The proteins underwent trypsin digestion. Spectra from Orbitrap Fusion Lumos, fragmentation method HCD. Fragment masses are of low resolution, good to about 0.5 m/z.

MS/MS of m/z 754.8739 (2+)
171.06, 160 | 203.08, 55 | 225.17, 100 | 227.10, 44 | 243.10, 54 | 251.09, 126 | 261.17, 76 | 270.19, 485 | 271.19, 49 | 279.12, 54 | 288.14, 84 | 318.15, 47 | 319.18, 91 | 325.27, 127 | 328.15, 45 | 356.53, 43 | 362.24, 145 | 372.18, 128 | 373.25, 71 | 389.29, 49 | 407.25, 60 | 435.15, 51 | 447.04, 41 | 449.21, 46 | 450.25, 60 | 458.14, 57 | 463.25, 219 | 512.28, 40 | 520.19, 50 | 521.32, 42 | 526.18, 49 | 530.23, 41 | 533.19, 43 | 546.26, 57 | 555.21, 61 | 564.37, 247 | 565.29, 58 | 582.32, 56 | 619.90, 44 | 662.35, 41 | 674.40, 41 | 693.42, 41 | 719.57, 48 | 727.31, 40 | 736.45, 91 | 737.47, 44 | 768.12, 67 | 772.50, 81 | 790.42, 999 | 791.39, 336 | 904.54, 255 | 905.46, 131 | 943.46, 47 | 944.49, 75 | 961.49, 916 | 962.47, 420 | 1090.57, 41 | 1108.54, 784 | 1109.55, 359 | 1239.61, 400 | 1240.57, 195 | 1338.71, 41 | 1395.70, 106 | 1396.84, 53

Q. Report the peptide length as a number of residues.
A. It has 15 residues.

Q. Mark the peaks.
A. {"261.17": "y3 +GGK", "362.24": "y4 +T", "463.25": "y5 +T", "564.37": "y6 +T", "693.42": "y7 +E", "790.42": "y8 +P", "904.54": "y9 +N", "961.49": "y10 +G", "1108.54": "y11 +F", "1239.61": "y12 +M", "1338.71": "y13 +V", "1395.70": "y14 +G", "171.06": "b2 +IG", "270.19": "b3 +V", "243.10": "y3-H2O", "772.50": "y8-H2O", "943.46": "y10-H2O", "944.49": "y10-NH3", "1090.57": "y11-H2O", "530.23": "b5-H2O", "565.29": "y6 isotope", "791.39": "y8 isotope", "905.46": "y9 isotope", "962.47": "y10 isotope", "1109.55": "y11 isotope", "1240.57": "y12 isotope", "1396.84": "y14 isotope"}

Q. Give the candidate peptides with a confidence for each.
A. IGVMFGNPETTTGGK, probability 99%

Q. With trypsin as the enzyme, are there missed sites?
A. No missed cleavages.

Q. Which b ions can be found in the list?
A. b2 and b3.

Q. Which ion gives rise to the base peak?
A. The peak at m/z 790.42 is the ion y8, which here means the last 8 residues (PETTTGGK), charge 1+.

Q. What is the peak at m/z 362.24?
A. mz=362.24; ion=y4; description=the last 4 residues (TGGK), charge 1+